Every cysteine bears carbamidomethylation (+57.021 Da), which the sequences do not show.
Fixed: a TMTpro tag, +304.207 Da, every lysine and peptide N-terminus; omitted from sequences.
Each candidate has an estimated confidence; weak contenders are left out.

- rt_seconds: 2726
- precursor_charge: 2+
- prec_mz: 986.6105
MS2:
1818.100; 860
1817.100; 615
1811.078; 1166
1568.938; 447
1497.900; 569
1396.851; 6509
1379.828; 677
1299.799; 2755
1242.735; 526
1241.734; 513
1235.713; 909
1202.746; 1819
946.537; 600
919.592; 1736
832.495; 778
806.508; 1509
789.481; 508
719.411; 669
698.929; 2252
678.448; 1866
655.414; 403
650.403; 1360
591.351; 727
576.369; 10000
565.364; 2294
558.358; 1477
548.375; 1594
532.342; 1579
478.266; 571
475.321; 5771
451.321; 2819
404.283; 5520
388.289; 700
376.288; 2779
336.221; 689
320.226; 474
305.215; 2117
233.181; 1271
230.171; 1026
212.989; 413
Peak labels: [(451.321, "y1"), (565.364, "y2"), (678.448, "y3"), (806.508, "y4"), (919.592, "y5"), (1202.746, "y8"), (1299.799, "y9"), (650.403, "y9++"), (1396.851, "y10"), (698.929, "y10++"), (1497.900, "y11"), (1568.938, "y12"), (404.283, "b1"), (475.321, "b2"), (576.369, "b3"), (789.481, "y4-NH3"), (1379.828, "y10-NH3"), (558.358, "b3-H2O"), (655.414, "b4-H2O"), (376.288, "a1"), (548.375, "a3"), (478.266, "int PPPSV"), (591.351, "int PPPSVL"), (305.215, "whole tag")]
Best candidate: VATPPPSVLQLNK
Match probability: 99%
Next best: none
Elemental formula: C78[13C]14H156N18[15N]4O24
Error: +2.6 ppm
Explained intensity: 82%
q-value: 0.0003
Protein: Tensin-3 (TNS3, Q68CZ2)
Measured neutral mass: 1971.206 Da

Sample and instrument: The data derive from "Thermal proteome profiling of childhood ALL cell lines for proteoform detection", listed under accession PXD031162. Material from Homo sapiens was analysed. Cells heated 3 min at 8 temperatures (41–63 °C), freeze-thaw lysis, soluble fraction digested with Lys-C/trypsin, TMTpro 16-plex labeled (two cell lines per set), HiRIEF fractionation (pI 3-10), nanoLC C18 on Q Exactive HF, DDA top5 HCD. Sample details: material: cells; health: childhood B cell precursor acute lymphoblastic leukemia; extract: soluble protein after heat treatment; fraction: 57. Digestion enzyme: trypsin. Instrument and fragmentation method: Q Exactive HF, HCD.